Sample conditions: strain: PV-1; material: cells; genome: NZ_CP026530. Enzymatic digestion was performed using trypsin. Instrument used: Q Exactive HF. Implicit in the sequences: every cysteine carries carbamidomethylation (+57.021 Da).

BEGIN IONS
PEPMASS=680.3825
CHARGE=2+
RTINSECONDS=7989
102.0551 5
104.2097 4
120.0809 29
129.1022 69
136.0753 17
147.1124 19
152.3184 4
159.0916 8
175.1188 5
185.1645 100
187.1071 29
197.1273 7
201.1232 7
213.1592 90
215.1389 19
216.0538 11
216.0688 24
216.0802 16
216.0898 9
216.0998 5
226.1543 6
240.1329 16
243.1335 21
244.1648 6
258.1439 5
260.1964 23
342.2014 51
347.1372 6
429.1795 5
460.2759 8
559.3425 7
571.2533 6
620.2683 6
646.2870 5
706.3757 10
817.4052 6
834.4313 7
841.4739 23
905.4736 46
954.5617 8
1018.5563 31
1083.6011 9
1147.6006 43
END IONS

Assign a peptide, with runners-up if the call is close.
VLELAQM[+15.9949]VAEKL, probability 0.99

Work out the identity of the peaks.
102.0551 imm. E
185.1645 a2
213.1592 b2
215.1389 internal LE-CO
240.1329 internal EK-H2O
243.1335 internal LE
258.1439 internal EK
260.1964 y2
342.2014 b3
347.1372 internal AQM[+15.9949]
460.2759 y4
559.3425 y5
706.3757 y6
817.4052 y7-NH3
834.4313 y7
841.4739 y8-CH4SO
905.4736 y8
954.5617 y9-CH4SO
1018.5563 y9
1083.6011 y10-CH4SO
1147.6006 y10